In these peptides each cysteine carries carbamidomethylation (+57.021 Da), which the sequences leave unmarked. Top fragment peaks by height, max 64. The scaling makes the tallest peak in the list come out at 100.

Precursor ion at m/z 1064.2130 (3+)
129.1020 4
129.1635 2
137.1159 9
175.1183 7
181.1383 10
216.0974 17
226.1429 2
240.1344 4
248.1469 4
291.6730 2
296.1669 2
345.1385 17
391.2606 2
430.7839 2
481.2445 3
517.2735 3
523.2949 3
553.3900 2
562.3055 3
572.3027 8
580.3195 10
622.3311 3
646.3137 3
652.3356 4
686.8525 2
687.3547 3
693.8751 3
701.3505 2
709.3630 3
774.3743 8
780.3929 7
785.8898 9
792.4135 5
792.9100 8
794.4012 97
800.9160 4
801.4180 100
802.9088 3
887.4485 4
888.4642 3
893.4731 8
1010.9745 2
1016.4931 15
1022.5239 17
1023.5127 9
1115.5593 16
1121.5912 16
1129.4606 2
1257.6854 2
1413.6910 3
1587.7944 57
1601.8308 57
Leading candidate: (ac)-SLADAINTEFKNTRTNEKVELQELNDR
Probability: 90%
Modifications: acetylation on the N-terminus | Precursor mass error: +8.4 ppm | Intensity explained: 42% | Cleavages seen: 10 of 26 | From protein: Vimentin (VIM, P08670) | Residues: 87-113 | Species: Homo sapiens | Observed mass: 3189.617 Da
Annotation:
175.12  y1
345.14  NTE internal
517.27  y4
622.33  y10²⁺
646.31  y5
686.85  y11²⁺
687.35  y11²⁺ M+1
709.36  b7-H2O
774.37  y6
785.89  y13-NH3²⁺
794.40  y13²⁺
887.45  y7
1016.49  y8
1115.56  y9
1587.79  y13

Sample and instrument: The sample analysed here came from Homo sapiens. Fragmentation technique: HCD.